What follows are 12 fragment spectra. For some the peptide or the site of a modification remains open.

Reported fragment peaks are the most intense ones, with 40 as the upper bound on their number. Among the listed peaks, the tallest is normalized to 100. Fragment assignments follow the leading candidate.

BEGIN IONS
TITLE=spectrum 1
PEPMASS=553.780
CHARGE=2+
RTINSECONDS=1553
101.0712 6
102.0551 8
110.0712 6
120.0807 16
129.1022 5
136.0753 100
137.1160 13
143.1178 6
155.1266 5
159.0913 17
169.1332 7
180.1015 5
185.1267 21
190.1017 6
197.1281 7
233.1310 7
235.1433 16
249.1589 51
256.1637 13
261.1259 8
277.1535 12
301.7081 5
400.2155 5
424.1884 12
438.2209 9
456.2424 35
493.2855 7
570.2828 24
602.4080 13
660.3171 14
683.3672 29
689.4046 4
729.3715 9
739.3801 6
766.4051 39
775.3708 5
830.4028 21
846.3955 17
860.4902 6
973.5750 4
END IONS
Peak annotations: {"136.0753": "imm. Y", "185.1267": "y1+", "233.1310": "int IM[Oxidation]-CO", "249.1589": "a2+", "261.1259": "int IM[Oxidation]", "277.1535": "b2+", "424.1884": "b3+", "456.2424": "y4+", "570.2828": "y5+", "683.3672": "y6+", "766.4051": "y7-CH4SO+", "830.4028": "y7+"}
Sequence: YIM[Oxidation]LNPSSR[Label:13C(6)15N(4)] [confident]

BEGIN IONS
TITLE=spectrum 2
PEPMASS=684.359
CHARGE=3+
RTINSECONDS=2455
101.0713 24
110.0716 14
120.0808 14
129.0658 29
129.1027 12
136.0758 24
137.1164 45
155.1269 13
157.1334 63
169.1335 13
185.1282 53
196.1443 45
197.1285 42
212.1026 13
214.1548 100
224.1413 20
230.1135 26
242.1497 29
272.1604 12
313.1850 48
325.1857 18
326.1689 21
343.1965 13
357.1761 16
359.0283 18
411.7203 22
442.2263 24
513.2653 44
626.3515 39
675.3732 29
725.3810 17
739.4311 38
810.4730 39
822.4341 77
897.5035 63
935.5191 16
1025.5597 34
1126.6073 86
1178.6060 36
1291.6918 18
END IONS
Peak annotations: {"137.1164": "y1-H2O+", "155.1269": "y1+", "157.1334": "a2+", "185.1282": "b2+", "242.1497": "int LGA", "272.1604": "b3+", "326.1689": "int DLP", "357.1761": "int LGAD", "411.7203": "y7++", "725.3810": "y6+", "822.4341": "y7+", "935.5191": "y8+", "1178.6060": "y11+", "1291.6918": "y12+"}
Sequence: LASTNSSVLGADLPSSMK[Label:13C(6)15N(2)]EK[Label:13C(6)15N(2)] [fairly confident]

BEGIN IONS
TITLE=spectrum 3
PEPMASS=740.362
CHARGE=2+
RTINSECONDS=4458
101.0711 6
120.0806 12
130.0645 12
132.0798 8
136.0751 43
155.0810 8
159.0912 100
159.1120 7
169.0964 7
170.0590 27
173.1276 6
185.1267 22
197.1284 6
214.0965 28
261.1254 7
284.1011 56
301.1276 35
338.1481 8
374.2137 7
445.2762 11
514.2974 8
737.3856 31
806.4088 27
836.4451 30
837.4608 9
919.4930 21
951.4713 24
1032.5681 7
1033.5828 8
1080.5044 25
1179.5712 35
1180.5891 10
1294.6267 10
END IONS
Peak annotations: {"120.0806": "imm. F", "136.0751": "imm. Y", "159.0912": "imm. W", "185.1267": "y1+", "284.1011": "b2-NH3+", "301.1276": "b2+", "445.2762": "y3+", "737.3856": "y5+", "836.4451": "y6+", "951.4713": "y7+", "1080.5044": "y8+", "1179.5712": "y9+"}
Sequence: WNVEDVYEFIR[Label:13C(6)15N(4)] [confident]

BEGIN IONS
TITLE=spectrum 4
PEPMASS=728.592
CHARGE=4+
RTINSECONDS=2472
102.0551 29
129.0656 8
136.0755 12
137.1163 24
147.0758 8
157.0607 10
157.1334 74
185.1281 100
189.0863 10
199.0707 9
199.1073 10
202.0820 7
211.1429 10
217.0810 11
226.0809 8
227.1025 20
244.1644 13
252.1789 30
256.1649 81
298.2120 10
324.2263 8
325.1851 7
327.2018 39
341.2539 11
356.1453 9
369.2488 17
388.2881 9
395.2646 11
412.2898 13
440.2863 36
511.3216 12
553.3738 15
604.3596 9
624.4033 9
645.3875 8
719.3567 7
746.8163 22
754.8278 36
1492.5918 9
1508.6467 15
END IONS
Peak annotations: {"102.0551": "imm. E", "137.1163": "y1-H2O+", "157.1334": "a2+", "185.1281": "b2+", "189.0863": "int ST", "199.0707": "int SE-H2O", "199.1073": "int TP", "202.0820": "int NS", "217.0810": "int SE", "227.1025": "int PE", "252.1789": "y2+", "256.1649": "b3+", "298.2120": "int LAL", "327.2018": "int AALA", "341.2539": "a4+", "356.1453": "int PEE", "369.2488": "b4+", "388.2881": "y3+", "412.2898": "a5+", "440.2863": "b5+", "553.3738": "b6+", "604.3596": "y5+", "624.4033": "b7+", "754.8278": "y12++", "1508.6467": "y12+"}
Sequence: LAALALASSENSSSTPEEC[Carbamidomethyl]EEMSEK[Label:13C(6)15N(2)]PK[Label:13C(6)15N(2)] [fairly confident]

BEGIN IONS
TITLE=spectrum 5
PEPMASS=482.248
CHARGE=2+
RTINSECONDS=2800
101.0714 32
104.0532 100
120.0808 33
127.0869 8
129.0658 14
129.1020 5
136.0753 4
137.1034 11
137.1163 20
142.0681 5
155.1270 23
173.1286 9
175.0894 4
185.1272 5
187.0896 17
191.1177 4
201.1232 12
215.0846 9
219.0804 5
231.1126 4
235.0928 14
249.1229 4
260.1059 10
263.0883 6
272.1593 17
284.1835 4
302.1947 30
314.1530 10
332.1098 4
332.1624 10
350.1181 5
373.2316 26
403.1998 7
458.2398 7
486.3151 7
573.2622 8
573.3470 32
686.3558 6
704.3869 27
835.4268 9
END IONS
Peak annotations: {"101.0714": "a2+", "104.0532": "imm. M", "120.0808": "imm. F", "129.0658": "b2+", "137.1163": "y1-H2O+", "155.1270": "y1+", "173.1286": "int SI-CO", "185.1272": "int IA", "201.1232": "int SI", "219.0804": "int MS", "235.0928": "int MM-CO", "260.1059": "b3+", "263.0883": "int MM", "272.1593": "int SIA", "284.1835": "y2-H2O+", "302.1947": "y2+", "314.1530": "int MSI-H2O", "332.1098": "int MMS-H2O", "332.1624": "int MSI", "350.1181": "int MMS", "373.2316": "y3+", "403.1998": "int MSIA", "486.3151": "y4+", "573.3470": "y5+", "704.3869": "y6+", "835.4268": "y7+"}
Sequence: GAMMSIAFK[Label:13C(6)15N(2)] [confident]

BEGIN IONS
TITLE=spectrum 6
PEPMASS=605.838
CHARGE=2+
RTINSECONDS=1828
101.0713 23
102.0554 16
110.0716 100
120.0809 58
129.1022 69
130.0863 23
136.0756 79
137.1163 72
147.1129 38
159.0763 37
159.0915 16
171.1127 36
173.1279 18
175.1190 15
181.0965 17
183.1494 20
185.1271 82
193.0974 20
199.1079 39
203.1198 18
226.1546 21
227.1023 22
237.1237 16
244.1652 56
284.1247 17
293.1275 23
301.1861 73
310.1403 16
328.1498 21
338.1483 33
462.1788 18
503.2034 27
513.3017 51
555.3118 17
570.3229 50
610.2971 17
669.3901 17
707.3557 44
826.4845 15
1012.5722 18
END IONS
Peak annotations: none
Sequence: no peptide assigned

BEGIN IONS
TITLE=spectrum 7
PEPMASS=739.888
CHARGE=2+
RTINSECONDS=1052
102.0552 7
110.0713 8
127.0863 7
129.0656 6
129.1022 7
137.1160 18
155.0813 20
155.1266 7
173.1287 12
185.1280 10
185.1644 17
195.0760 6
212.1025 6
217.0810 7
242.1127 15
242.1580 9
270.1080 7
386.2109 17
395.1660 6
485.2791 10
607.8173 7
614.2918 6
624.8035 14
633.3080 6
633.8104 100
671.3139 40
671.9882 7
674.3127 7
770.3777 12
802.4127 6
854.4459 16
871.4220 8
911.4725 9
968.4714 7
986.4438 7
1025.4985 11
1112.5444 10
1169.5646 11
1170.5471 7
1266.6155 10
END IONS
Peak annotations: {"127.0863": "int PG-CO", "137.1160": "y1-H2O+", "155.0813": "int PG", "155.1266": "y1+", "185.1644": "a2+", "212.1025": "int GGP", "242.1127": "int PGS", "242.1580": "y2+", "386.2109": "y4+", "485.2791": "y5+", "624.8035": "y15-H2O++", "633.8104": "y15++", "854.4459": "y9+", "911.4725": "y10+", "968.4714": "y11+", "1025.4985": "y12+", "1112.5444": "y13+", "1169.5646": "y14+", "1266.6155": "y15+"}
Sequence: LVPGSGGGPGSQVGSSK[Label:13C(6)15N(2)] [confident]

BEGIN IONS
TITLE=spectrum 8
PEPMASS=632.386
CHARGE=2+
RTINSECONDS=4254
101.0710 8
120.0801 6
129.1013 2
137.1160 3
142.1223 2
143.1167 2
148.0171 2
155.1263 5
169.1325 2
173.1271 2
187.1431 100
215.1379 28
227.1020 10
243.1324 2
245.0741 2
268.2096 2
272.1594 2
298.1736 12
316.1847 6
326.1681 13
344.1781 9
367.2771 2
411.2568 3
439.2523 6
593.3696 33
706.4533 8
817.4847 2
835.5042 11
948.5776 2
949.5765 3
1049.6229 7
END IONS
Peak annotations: {"137.1160": "y1-H2O+", "155.1263": "y1+", "187.1431": "a2+", "215.1379": "b2+", "227.1020": "int PE", "243.1324": "int IE", "268.2096": "y2+", "298.1736": "b3-H2O+", "316.1847": "b3+", "326.1681": "int PEV", "344.1781": "int TIE", "367.2771": "y3+", "411.2568": "b4-H2O+", "439.2523": "int IPEV", "593.3696": "y5+", "706.4533": "y6+", "817.4847": "y7-H2O+", "835.5042": "y7+", "948.5776": "y8+", "949.5765": "y8+ isotope", "1049.6229": "y9+"}
Sequence: TITIEIPEVLK[Label:13C(6)15N(2)] [confident]

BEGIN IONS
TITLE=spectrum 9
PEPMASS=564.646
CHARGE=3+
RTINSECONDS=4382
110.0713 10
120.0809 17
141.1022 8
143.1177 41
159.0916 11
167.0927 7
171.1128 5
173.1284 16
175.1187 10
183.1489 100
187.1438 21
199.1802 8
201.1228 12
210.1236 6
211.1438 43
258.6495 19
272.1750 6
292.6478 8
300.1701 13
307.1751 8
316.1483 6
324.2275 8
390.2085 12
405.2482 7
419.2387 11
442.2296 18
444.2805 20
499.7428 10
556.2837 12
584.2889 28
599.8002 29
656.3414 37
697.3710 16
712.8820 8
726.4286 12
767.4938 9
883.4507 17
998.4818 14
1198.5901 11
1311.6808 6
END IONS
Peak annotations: {"110.0713": "imm. H", "143.1177": "a2+", "159.0916": "imm. W", "171.1128": "b2+", "173.1284": "int LS-CO", "175.1187": "y1+", "183.1489": "int IP-CO", "201.1228": "int LS", "211.1438": "int IP", "272.1750": "int WL-CO", "292.6478": "y4++", "300.1701": "int WL", "316.1483": "int SLD", "324.2275": "int IPI", "390.2085": "y3+", "442.2296": "y6++", "499.7428": "y7++", "556.2837": "y8++", "584.2889": "y4+", "599.8002": "y9++", "656.3414": "y10++", "697.3710": "y5+", "712.8820": "y11++", "883.4507": "y6+", "998.4818": "y7+", "1198.5901": "y9+", "1311.6808": "y10+"}
Sequence: GIPILSLDWLH[Carbamidomethyl]QSR [fairly confident]

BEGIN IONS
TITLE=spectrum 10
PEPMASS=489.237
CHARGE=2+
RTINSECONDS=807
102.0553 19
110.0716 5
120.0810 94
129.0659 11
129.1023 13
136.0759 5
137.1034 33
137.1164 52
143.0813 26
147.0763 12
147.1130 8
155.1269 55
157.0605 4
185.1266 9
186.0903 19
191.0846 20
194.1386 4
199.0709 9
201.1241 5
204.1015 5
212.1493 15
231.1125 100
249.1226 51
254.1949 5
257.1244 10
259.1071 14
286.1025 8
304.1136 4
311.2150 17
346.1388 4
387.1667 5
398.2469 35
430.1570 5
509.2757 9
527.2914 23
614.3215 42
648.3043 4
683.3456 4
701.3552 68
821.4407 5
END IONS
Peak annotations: {"102.0553": "a1+", "120.0810": "imm. F", "137.1164": "y1-H2O+", "155.1269": "y1+", "249.1226": "a2+", "254.1949": "y2+", "259.1071": "b2-H2O+", "286.1025": "int SSE-H2O", "304.1136": "int SSE", "311.2150": "y3+", "346.1388": "b3-H2O+", "398.2469": "y4+", "509.2757": "y5-H2O+", "527.2914": "y5+", "614.3215": "y6+", "683.3456": "y7-H2O+", "701.3552": "y7+"}
Sequence: EFSSESGVK[Label:13C(6)15N(2)] [confident]

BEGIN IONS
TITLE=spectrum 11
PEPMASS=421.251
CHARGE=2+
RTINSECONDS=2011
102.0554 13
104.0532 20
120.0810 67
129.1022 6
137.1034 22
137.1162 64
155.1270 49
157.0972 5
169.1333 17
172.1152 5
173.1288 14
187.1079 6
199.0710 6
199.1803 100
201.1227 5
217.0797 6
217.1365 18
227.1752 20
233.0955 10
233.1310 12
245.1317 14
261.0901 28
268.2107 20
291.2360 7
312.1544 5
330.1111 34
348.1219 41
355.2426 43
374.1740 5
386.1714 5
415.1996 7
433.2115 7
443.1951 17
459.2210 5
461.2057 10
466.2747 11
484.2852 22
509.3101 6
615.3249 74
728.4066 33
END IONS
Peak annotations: {"102.0554": "imm. E", "104.0532": "imm. M", "137.1162": "y1-H2O+", "155.1270": "y1+", "173.1288": "int SI-CO", "199.0710": "int ES-H2O", "199.1803": "a2+", "201.1227": "int SI", "217.0797": "int ES", "217.1365": "int LM-CO", "227.1752": "b2+", "233.0955": "int ME-CO", "245.1317": "int LM", "261.0901": "int ME", "268.2107": "y2+", "330.1111": "int MES-H2O", "348.1219": "int MES", "355.2426": "y3+", "374.1740": "int LME", "461.2057": "int LMES", "466.2747": "y4-H2O+", "484.2852": "y4+", "615.3249": "y5+", "728.4066": "y6+"}
Sequence: LLMESIK[Label:13C(6)15N(2)] [confident]

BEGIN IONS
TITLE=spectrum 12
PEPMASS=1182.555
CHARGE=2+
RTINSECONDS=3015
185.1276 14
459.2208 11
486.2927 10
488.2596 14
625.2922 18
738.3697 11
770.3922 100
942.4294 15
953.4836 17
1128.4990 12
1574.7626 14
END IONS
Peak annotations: {"459.2208": "b6+", "488.2596": "y4+", "770.3922": "y7+", "942.4294": "y9+", "1128.4990": "y11+"}
Sequence: GATGATTTIYAVEADGDPNAGFEK[Label:13C(6)15N(2)] [tentative]

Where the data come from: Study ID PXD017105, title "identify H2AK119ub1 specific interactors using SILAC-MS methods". Sampled organism(s): Homo sapiens. Sample details: strain: HEK293T; material: nuclear extract pull-down; extract: mononucleosome pull-down, in-gel digest; bait: H2AK119ub1 mononucleosome and unmodified H2A mononucleosome mixed. Protease: trypsin. Run on Q Exactive, fragmented with HCD.